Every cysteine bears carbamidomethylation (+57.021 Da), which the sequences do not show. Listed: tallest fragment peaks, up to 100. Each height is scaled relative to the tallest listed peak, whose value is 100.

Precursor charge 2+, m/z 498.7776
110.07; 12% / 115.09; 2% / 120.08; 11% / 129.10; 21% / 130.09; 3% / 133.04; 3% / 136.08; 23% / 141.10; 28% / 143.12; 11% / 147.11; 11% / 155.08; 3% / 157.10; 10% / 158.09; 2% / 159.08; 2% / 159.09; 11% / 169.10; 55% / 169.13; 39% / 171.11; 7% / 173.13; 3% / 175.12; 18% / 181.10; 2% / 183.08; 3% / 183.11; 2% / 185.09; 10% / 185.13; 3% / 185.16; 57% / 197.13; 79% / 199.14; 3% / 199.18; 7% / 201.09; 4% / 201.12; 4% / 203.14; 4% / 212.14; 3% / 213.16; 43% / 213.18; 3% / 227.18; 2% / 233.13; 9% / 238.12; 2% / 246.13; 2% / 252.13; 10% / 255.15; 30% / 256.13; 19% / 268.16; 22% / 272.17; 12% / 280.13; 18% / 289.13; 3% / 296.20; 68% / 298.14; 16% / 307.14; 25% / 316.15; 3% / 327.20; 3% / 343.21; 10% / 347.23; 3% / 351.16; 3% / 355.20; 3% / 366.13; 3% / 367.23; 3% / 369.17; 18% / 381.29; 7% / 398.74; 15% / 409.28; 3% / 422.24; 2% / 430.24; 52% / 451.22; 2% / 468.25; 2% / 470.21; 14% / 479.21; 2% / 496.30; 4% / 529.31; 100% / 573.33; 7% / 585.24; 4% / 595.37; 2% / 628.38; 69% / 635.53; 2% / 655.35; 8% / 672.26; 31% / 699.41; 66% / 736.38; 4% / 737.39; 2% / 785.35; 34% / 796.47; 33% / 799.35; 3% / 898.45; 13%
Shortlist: {"[Acetyl]-ASPAVVSAPR": "99%"}
Mods: acetylation on the N-terminus; Chemical formula: C43H73N13O14; Intensity explained: 41%; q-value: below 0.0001; Organism: Solanum lycopersicum; Order taken from the database: A1-S2
Annotation: 158.09: y1-NH3 | 175.12: y1 | 183.08: b2-H2O | 201.09: b2 | 238.12: int(SPA-H2O) | 255.15: y2-NH3 | 256.13: int(SPA) | 268.16: int(PAV) | 272.17: y2 | 280.13: b3-H2O | 298.14: b3 | 343.21: y3 | 351.16: b4-H2O | 355.20: int(SPAV) | 367.23: int(PAVV) | 369.17: b4 | 398.74: y8^2+ | 430.24: y4 | 468.25: b5 | 529.31: y5 | 628.38: y6 | 699.41: y7 | 796.47: y8

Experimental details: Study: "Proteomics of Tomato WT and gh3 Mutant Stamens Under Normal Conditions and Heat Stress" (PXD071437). This sample is of Solanum lycopersicum origin. Sample details: strain: Micro-Tom; material: stamens from 10 mm floral buds. Proteolysis: trypsin. Data were collected on Q Exactive.